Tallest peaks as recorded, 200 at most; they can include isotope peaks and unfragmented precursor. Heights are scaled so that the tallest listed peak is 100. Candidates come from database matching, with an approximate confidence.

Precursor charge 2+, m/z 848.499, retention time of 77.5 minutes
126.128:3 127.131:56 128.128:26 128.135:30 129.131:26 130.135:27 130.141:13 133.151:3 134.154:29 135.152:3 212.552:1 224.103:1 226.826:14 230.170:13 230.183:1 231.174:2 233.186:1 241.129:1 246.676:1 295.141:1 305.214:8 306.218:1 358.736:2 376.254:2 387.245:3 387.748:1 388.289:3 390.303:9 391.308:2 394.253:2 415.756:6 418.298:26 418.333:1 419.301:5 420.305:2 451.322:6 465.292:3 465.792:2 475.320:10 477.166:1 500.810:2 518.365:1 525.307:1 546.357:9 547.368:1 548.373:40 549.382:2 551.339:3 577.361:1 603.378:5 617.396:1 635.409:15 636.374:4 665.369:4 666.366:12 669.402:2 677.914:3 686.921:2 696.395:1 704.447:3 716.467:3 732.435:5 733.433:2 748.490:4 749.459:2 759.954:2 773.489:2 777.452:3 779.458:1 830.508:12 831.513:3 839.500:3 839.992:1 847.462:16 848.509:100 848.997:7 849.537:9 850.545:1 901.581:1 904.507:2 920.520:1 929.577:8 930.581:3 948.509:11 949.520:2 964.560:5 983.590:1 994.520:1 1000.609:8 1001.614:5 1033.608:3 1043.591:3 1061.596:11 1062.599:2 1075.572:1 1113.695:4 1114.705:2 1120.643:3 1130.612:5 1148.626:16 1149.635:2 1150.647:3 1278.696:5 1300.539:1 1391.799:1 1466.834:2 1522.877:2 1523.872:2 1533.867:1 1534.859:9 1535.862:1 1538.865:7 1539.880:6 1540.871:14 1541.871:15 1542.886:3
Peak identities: 451.322 y1, 548.373 y2, 635.409 y3, 748.490 y4, 964.560 y6, 1150.647 y7, 1278.696 y9, 418.298 b1, 475.320 b2, 546.357 b3, 732.435 b4, 948.509 b6, 1061.596 b7, 1148.626 b8, 617.396 y3-H2O, 1043.591 b7-H2O, 1130.612 b8-H2O, 390.303 a1, 518.365 a3, 704.447 a4, 920.520 a6, 839.500 precursor-H2O(2+), 839.992 precursor-NH3(2+), 305.214 whole tag, 126.128 reporter, 127.131 reporter, 128.128 reporter, 128.135 reporter, 129.131 reporter, 130.135 reporter, 130.141 reporter, 133.151 reporter, 134.154 reporter, 135.152 reporter, 306.218 whole tag M+1, 391.308 a1 M+1, 419.301 b1 M+1, 420.305 b1 M+2, 733.433 b4 M+1, 949.520 b6 M+1, 1062.599 b7 M+1, 1149.635 b8 M+1
Leading candidate: [TMTpro]-LGAWDTLSPK[TMTpro] (prob. 99%)
PTMs: a TMTpro tag on the N-terminus and a TMTpro tag on K10 | Elemental formula: C66[13C]14H128N14[15N]4O21 | Calculated monoisotopic mass: 1694.9853 Da | Matched intensity: 54% | Precursor neutral mass: 1694.983 Da | Order taken from the database: D5-T6

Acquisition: Proteins were cut into peptides with trypsin. Mass spectrometer used: Orbitrap Fusion Lumos.